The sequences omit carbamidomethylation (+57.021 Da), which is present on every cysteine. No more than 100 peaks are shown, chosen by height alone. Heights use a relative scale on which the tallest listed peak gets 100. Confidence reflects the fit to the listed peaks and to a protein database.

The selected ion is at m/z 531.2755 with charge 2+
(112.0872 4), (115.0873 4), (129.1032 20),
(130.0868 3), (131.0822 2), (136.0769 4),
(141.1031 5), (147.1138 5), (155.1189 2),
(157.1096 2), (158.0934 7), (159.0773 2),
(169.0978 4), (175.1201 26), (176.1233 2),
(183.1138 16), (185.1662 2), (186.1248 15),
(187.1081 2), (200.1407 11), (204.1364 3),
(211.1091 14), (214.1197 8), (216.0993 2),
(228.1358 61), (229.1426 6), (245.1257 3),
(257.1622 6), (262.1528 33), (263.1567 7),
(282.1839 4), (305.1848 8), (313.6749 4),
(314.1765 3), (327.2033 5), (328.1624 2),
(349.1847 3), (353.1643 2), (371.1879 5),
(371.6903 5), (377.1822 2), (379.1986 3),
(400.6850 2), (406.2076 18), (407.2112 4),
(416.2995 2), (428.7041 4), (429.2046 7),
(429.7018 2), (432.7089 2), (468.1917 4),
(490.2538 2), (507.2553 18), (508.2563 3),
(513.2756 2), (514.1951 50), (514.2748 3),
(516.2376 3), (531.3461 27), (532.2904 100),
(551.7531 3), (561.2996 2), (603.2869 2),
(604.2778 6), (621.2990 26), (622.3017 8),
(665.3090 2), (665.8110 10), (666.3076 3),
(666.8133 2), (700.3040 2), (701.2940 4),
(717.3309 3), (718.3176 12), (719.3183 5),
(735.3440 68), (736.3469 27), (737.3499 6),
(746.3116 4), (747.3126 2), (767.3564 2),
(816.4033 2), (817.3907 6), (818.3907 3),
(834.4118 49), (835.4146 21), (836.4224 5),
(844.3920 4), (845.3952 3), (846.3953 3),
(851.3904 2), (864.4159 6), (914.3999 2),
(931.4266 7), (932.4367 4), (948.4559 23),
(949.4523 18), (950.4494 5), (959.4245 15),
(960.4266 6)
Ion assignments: 175.1201 = y1 +R | 262.1528 = y2 +S | 349.1847 = y3 +S | 406.2076 = y4 +G | 507.2553 = y5 +T | 621.2990 = y6 +N | 735.3440 = y7 +N | 834.4118 = y8 +V | 948.4559 = y9 +N | 228.1358 = b2 +IN | 327.2033 = b3 +V | 157.1096 = y1-H2O | 158.0934 = y1-NH3 | 245.1257 = y2-NH3 | 603.2869 = y6-H2O | 604.2778 = y6-NH3 | 717.3309 = y7-H2O | 718.3176 = y7-NH3 | 816.4033 = y8-H2O | 817.3907 = y8-NH3 | 931.4266 = y9-NH3 | 211.1091 = b2-NH3 | 200.1407 = a2 | 131.0822 = TG-CO internal | 159.0773 = TG internal | 186.1248 = NV-CO internal | 214.1197 = NV internal | 216.0993 = NT internal | 328.1624 = NVN internal | 112.0872 = imm. R-NH3 | 176.1233 = y1 iso1 | 263.1567 = y2 iso1 | 407.2112 = y4 iso1 | 508.2563 = y5 iso1 | 622.3017 = y6 iso1 | 719.3183 = y7-NH3 iso1 | 736.3469 = y7 iso1 | 737.3499 = y7 iso2 | 818.3907 = y8-NH3 iso1 | 835.4146 = y8 iso1 | 836.4224 = y8 iso2 | 932.4367 = y9-NH3 iso1 | 949.4523 = y9 iso1 | 950.4494 = y9 iso2
Best match: INVNNTGSSR
Reliability: secure
Modifications: none | Elemental formula: C41H72N16O17 | Measured neutral mass: 1060.536 Da

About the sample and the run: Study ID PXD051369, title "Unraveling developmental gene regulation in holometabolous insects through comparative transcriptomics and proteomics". The sample derives from Bombyx mori. Sample details: material: whole animal; time: egg, freshly laid (white); stage: egg. Protease for the digest: trypsin. Spectra were recorded on Orbitrap Exploris 480 using HCD fragmentation.